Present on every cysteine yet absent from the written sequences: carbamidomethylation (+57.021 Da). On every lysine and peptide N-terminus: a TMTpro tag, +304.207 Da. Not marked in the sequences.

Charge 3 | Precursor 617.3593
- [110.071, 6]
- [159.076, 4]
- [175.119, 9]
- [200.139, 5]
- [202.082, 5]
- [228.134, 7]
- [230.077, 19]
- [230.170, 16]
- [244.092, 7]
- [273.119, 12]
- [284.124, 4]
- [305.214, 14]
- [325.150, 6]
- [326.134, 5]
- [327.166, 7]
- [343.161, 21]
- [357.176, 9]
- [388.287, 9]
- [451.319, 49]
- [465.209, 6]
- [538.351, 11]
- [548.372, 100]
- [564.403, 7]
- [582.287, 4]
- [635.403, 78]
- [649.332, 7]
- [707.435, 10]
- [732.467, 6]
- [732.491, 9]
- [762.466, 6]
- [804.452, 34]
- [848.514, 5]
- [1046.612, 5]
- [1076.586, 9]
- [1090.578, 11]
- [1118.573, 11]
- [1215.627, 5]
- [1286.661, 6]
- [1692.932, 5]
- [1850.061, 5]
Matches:
1. RVEN(deam)GQEPAIK [fairly high]
Calculated mass: 1849.0555 Da
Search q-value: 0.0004
Protein match: Double-stranded RNA-specific adenosine deaminase (Adar, Q99MU3)
Species: Mus musculus
Measured neutral mass: 1849.056 Da
Annotation:
305.214: intact tag
451.319: y1
564.403: y2
732.491: y4
804.452: b4
1046.612: y7
1090.578: a7
1118.573: b7
1215.627: b8
1286.661: b9
1850.061: parent

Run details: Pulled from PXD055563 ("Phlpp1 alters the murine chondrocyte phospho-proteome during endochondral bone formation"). Source species: Mus musculus. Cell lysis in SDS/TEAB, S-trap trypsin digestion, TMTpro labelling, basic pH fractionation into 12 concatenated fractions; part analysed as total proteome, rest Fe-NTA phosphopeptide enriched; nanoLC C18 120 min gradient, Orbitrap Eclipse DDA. Sample details: material: chondrocytes; extract: total protein (unenriched); fraction: 09. Digestion protease: trypsin.